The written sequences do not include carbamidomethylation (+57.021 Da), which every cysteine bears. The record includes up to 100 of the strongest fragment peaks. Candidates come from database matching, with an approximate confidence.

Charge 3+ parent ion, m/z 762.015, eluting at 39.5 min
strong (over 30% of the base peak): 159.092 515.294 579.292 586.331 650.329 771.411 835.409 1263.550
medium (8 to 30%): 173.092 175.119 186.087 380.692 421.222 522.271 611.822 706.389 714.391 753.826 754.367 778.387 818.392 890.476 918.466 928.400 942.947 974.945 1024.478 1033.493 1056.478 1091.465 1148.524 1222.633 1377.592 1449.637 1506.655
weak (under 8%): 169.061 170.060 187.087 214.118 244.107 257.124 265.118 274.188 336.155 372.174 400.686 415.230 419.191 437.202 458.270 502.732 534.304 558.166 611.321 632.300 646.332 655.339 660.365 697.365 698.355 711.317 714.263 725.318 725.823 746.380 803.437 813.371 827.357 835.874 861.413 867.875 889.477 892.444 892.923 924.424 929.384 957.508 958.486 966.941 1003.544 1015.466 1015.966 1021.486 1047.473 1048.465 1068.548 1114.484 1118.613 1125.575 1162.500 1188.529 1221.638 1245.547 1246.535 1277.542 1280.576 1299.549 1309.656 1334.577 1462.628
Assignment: TAYTLRPDDDDWGQAGTM[Oxidation]VR - 0.99
Molecular formula: C96H146N28O35S
Calculated monoisotopic mass: 2283.0226 Da
Share of listed intensity explained: 77%
Cleavages seen: 18 of 19
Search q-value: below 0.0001
From protein: Catalase (katA, Q0RKZ4)
Position in protein: 418-437
Neutral mass: 2283.023 Da
Residues whose order the peaks leave open: T1-A2
Peak annotations: 175.12 y1, 274.19 y2, 421.22 y3, 522.27 y4, 579.29 y5, 650.33 y6, 778.39 y7, 835.41 y8, 1021.49 y9, 867.88 y15^2, 924.42 y16^2, 974.95 y17^2, 1056.48 y18^2, 173.09 b2, 336.16 b3, 437.20 b4, 706.39 b6, 803.44 b7, 918.47 b8, 1033.49 b9, 1148.52 b10, 1263.55 b11, 1449.64 b12, 725.32 b12^2, 1506.66 b13, 753.83 b13^2, 458.27 y4-CH4SO, 515.29 y5-CH4SO, 586.33 y6-CH4SO, 714.39 y7-CH4SO, 380.69 y7-H2O^2, 771.41 y8-CH4SO, 502.73 y9-NH3^2, 835.87 y15-CH4SO^2, 942.95 y17-CH4SO^2, 1024.48 y18-CH4SO^2, 1047.47 y18-H2O^2, 419.19 b4-H2O, 1245.55 b11-H2O, 890.48 a8, 186.09 int(GQ), 244.11 int(WG), 257.12 int(GQA), 265.12 int(YT), 534.30 int(YTLR), 558.17 int(PDDDD), 159.09 imm. W, 725.82 b12^2 M+1

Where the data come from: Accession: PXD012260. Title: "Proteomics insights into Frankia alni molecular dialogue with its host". Organism(s): Frankia alni ACN14a. Sample conditions: strain: ACN14a. Digestion of the proteins employed trypsin. Spectra were acquired on Q Exactive.